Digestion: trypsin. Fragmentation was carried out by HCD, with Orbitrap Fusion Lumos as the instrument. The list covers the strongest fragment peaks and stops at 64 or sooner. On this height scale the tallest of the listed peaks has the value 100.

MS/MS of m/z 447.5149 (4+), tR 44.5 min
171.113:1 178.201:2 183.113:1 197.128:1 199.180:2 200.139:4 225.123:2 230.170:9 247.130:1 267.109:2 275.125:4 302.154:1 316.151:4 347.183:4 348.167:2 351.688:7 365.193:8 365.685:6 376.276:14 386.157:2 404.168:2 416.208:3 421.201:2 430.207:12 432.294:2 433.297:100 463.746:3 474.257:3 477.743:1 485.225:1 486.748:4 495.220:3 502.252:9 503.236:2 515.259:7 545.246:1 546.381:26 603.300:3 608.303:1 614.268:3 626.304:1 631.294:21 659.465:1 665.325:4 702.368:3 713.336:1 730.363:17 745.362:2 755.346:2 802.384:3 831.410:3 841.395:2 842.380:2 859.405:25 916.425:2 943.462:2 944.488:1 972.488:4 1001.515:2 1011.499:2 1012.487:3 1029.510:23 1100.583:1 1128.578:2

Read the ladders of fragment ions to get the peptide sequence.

Precursor neutral mass is 1786.030 Da (m/z 447.5149, charge state 4+).

y ions read from the C-terminal end; the starting point is water plus a proton (19.018):
y1 376.276: +357.258 = K(+229.16)
y2 433.297: +57.021 = G
y3 546.381: +113.084 = L/I
y4 659.465: +113.084 = L/I
From the final y ion to the full peptide (MH+): 1127.57 = an unread stretch

Starting from a proton (1.007), the b series reads from the N-terminus:
b? 365.193: +364.186 = an unread stretch
b? 502.252: +137.059 = H
b? 631.294: +129.042 = E
b? 730.363: +99.069 = V
b? 859.405: +129.042 = E
b? 972.488: +113.083 = L/I
b? 1029.510: +57.022 = G
b? 1128.578: +99.068 = V

Combined: {364.186}HEVELGVLLGK[TMT6plex]. These steps give only the mass of each gap. Mass does not tell L from I, so L stands for either.

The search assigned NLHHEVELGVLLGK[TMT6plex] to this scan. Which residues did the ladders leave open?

NLH weighs 364.186, for the gap of 364.186.
Total: 1786.030 Da calculated, 1786.030 Da from the precursor.

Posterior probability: 0.99
Labelled peaks: 171.113 is internal LG, 200.139 is a2, 230.170 is intact tag, 247.130 is internal HH-CO, 267.109 is internal HE, 275.125 is internal HH, 316.151 is b5++, 347.183 is b3-H2O, 348.167 is b3-NH3, 365.193 is b3, 365.685 is b6++, 376.276 is y1, 386.157 is internal HHE-H2O, 404.168 is internal HHE, 421.201 is b7-H2O++, 430.207 is b7++, 433.297 is y2, 474.257 is a4, 477.743 is b8-H2O++, 485.225 is b4-NH3, 486.748 is b8++, 495.220 is internal HEVE, 502.252 is b4, 503.236 is internal HHEV, 515.259 is b9++, 546.381 is y3, 603.300 is a5, 614.268 is b5-NH3, 631.294 is b5, 659.465 is y4, 702.368 is a6, 713.336 is b6-NH3, 730.363 is b6, 831.410 is a7, 841.395 is b7-H2O, 842.380 is b7-NH3, 859.405 is b7, 944.488 is a8, 972.488 is b8, 1001.515 is a9, 1011.499 is b9-H2O, 1012.487 is b9-NH3, 1029.510 is b9, 1100.583 is a10, 1128.578 is b10